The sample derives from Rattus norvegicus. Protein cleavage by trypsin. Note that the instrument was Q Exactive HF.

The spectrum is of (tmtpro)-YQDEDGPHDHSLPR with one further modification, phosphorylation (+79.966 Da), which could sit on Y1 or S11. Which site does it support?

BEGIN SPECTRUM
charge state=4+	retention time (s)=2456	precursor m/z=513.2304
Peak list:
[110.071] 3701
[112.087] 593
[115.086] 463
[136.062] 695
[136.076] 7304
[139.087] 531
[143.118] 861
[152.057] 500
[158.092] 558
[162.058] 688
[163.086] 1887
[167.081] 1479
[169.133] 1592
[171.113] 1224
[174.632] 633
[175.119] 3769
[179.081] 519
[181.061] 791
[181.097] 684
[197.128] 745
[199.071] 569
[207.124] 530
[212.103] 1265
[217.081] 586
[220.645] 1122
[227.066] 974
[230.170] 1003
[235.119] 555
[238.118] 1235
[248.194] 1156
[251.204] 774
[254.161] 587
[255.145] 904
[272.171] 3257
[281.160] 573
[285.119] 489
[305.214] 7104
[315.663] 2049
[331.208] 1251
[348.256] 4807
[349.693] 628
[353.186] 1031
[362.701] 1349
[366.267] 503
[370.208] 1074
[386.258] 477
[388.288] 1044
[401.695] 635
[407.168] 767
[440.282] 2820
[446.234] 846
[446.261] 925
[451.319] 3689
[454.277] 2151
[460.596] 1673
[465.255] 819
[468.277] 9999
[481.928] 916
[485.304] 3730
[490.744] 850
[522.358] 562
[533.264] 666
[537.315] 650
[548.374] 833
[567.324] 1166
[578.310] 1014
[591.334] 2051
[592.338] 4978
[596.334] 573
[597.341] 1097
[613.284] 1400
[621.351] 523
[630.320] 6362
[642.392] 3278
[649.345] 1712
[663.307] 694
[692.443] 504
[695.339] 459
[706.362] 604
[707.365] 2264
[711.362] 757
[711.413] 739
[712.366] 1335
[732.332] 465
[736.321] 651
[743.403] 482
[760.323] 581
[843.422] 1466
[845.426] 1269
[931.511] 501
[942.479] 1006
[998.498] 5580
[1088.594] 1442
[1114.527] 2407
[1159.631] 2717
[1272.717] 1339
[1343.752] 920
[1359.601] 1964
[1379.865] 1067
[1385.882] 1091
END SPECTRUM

So it is S11: (tmtpro)-YQDEDGPHDHS(ph)LPR. b1 at 468.277, b2 at 596.334 and b3 at 711.362 can be matched with the modification on S11, but not with it on Y1.

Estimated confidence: 99%
Ion assignments: imm. H at 110.071, imm. R-NH3 at 112.087, imm. Y at 136.076, y1-NH3 at 158.092, y1 at 175.119, y2-H2O at 254.161, y2-NH3 at 255.145, y2 at 272.171, tag ion at 305.214, int. DGPH at 407.168, a1 at 440.282, y4-H3PO4 at 454.277, b1 at 468.277, y5-H3PO4 at 591.334, b2 at 596.334, y6-H3PO4 at 706.362, b3 at 711.362, y7-H3PO4 at 843.422